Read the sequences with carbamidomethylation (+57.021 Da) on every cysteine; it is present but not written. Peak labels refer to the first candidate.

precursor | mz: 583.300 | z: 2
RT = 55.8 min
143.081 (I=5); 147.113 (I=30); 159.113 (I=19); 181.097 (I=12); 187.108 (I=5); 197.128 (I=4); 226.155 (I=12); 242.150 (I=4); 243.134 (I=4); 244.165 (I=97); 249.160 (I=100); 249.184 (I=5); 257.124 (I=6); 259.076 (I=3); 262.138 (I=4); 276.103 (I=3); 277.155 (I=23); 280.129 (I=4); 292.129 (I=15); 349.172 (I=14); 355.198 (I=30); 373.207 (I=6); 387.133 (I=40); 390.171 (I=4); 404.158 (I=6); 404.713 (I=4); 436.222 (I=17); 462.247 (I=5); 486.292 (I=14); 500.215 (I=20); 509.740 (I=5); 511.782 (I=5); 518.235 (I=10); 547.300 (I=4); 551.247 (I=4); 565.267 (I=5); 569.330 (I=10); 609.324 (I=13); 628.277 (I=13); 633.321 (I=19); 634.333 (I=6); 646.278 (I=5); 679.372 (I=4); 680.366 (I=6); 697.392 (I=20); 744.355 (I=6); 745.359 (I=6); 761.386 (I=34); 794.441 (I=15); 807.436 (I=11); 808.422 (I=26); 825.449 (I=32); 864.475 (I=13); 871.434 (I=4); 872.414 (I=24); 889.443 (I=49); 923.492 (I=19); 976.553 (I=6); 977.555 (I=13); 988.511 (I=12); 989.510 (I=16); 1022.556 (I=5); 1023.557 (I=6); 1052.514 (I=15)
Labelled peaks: y(1) (147.113); y(2) (244.165); y(3) (373.207); y(4) (486.292); y(5) (633.321); y(6) (761.386); y(7) (889.443); y(8) (1052.514); b(2) (277.155); y(2)-H2O (226.155); y(3)-H2O (355.198); y(5)-CH4SO (569.330); y(6)-CH4SO (697.392); y(6)-NH3 (744.355); y(7)-CH4SO (825.449); y(7)-H2O (871.434); y(7)-NH3 (872.414); y(7)-H2O++ (436.222); y(8)-CH4SO (988.511); a(2) (249.160); internal-LE (243.134); internal-QQ (257.124); internal-QM(+15.99) (276.103); internal-YQ (292.129); internal-M(+15.99)LE (390.171); internal-QQM(+15.99) (404.158)
Proposed peptide: IYQQM(+15.99)LEPK, 0.99
Chemical formula: C52H84N12O16S; Share of listed intensity explained: 62%; Precursor neutral mass: 1164.585 Da; Order taken from the database: none

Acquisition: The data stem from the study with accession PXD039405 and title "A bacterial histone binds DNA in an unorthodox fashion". Sample conditions: organism: Bdellovibrio bacteriovorus; material: cells; extract: whole cell extract; method: Q Exactive, HCD, 120 min gradient. Proteolytic enzyme: trypsin. MS2 fragmentation method: HCD.